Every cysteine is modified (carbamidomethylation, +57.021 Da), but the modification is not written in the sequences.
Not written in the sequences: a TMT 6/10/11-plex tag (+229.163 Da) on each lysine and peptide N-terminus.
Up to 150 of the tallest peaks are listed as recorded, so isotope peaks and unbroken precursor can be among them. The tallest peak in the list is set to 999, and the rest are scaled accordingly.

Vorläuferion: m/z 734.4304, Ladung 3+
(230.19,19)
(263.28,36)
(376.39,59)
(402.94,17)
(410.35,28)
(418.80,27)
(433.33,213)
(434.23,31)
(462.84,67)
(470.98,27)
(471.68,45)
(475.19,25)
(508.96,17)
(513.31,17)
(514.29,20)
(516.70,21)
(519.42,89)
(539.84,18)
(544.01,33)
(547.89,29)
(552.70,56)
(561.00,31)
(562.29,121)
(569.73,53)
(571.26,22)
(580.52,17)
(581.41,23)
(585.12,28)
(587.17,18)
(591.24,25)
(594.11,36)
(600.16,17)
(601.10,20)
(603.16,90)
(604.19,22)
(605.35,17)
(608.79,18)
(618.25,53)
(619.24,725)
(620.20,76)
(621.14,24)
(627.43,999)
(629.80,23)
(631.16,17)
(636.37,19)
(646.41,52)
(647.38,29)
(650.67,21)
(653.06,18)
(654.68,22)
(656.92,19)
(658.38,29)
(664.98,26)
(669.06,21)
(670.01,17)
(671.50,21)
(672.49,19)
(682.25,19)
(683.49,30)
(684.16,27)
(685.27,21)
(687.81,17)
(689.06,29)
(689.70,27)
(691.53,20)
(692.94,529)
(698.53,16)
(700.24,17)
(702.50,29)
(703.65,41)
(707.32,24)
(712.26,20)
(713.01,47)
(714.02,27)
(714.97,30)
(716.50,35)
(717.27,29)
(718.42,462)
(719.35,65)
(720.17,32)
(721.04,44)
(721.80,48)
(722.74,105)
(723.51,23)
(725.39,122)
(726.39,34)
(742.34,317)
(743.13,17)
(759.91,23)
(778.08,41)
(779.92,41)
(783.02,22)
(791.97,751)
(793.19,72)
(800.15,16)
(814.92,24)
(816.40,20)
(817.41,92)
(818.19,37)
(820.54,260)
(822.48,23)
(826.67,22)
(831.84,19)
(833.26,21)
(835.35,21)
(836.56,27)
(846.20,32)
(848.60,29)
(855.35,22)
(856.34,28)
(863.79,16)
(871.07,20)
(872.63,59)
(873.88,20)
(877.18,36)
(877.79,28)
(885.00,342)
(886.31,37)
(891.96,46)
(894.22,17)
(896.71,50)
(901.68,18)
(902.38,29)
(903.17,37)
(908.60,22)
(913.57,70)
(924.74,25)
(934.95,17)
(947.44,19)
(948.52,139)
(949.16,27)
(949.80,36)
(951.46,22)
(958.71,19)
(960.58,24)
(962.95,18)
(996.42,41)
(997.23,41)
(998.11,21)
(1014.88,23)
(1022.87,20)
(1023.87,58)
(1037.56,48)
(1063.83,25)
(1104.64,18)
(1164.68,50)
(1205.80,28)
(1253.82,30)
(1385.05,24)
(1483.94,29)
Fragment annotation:
433.33 → y_2 +GK
562.29 → y_3 +Q(deam)
619.24 → y_4 +G
718.42 → y_5 +V
817.41 → y_6 +V
948.52 → y_7 +M
1164.68 → y_9 +TD
759.91 → y_13^2
683.49 → b_4
1037.56 → b_8
519.42 → b_8^2
1253.82 → b_10 +TD
627.43 → b_10^2
692.94 → b_11^2 +M
742.34 → b_12^2 +V
791.97 → b_13^2 +V
820.54 → b_14^2 +G
885.00 → b_15^2 +Q(deam)
722.74 → y_12-H2O^2 or y_12-NH3^2
434.23 → y_2+i
620.20 → y_4+i
719.35 → y_5+i
Leading candidate: RLPSGLAITDMVVGQ(deam)GK [0.99]
Modified residues: deamidation on Q15
Mass error: +1.7 ppm
Share of listed intensity explained: 59%
Bond coverage: 8 of 16
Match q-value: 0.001
Protein: peptidylprolyl isomerase (PAPYR_4128, A0ABQ8USL5)
Residues: 553-569
Protein's organism: Paratrimastix pyriformis

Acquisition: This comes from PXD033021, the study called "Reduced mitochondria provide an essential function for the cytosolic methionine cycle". The specimen is from Paratrimastix pyriformis. Recorded for this sample: material: cells; tmt channels: differential centrifugation subcellular fractions (LOPIT). enzyme=trypsin. Fragmentation by CID; spectra measured on Orbitrap Fusion. The fragment scans are low resolution (about ±0.5 m/z).